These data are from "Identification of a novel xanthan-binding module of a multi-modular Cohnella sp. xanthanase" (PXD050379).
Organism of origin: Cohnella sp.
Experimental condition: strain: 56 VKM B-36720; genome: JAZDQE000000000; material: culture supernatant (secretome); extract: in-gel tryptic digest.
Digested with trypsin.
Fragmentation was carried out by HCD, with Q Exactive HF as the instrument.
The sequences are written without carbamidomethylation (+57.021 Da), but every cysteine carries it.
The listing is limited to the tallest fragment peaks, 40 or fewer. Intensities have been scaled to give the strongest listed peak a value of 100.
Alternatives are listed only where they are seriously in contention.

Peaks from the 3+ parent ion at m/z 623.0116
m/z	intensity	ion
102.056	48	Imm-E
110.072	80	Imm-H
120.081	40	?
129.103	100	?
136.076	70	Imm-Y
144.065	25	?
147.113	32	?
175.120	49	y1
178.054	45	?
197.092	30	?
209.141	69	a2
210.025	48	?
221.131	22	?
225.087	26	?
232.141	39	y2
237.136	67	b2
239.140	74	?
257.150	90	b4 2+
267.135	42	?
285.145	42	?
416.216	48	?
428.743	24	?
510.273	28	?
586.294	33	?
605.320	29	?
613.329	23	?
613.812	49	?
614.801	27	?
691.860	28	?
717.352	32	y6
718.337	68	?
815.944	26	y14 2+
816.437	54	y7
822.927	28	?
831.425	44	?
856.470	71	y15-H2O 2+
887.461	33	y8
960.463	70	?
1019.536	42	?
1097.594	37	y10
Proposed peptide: HVYLEKPLAVELQDGR (99%)
Modifications: none | Chemical formula: C84H135N23O25 | Calculated monoisotopic mass: 1865.9999 Da | Precursor error: +7.0 ppm | Explained intensity: 42% | Residues whose order the peaks leave open: H1-V2, Y3-L4, E5-K6, P7-L8, E11-D14